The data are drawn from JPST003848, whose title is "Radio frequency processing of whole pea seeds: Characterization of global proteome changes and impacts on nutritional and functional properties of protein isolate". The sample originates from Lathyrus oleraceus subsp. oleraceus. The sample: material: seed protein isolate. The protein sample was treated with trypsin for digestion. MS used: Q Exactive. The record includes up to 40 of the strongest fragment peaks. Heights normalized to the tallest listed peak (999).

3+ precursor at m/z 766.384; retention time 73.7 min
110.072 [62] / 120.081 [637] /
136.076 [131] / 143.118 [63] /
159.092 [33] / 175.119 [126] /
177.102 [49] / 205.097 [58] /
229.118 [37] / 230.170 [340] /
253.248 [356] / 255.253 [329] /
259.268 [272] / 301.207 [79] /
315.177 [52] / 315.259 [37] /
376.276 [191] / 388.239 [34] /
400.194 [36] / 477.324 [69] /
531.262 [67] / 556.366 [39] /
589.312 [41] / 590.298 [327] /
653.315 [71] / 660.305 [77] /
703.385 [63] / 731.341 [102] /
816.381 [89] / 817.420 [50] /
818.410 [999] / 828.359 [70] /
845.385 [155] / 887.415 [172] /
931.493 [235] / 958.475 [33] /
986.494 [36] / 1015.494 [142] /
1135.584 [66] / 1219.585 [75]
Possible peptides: {"(+229.16)-ASSN(+0.98)LDLFGFGINAENNQR": "95%"}
Formula: C96[13C]4H154N27[15N]O34
Protein's organism: Pisum sativum
Order not fixed by the main ion series: S3-N4, N16-Q18
Ions assigned: 120.081: immonium F, 175.119: y1, 177.102: internal FG-CO, 205.097: internal FG, 229.118: internal N(+0.98)L, 230.170: intact tag, 301.207: b1, 388.239: b2, 400.194: y3-NH3, 531.262: y4, 590.298: b4, 660.305: y5, 703.385: b5, 731.341: y6, 818.410: b6, 828.359: y7-NH3, 845.385: y7, 931.493: b7, 958.475: y8, 1015.494: y9, 1135.584: b9, 1219.585: y11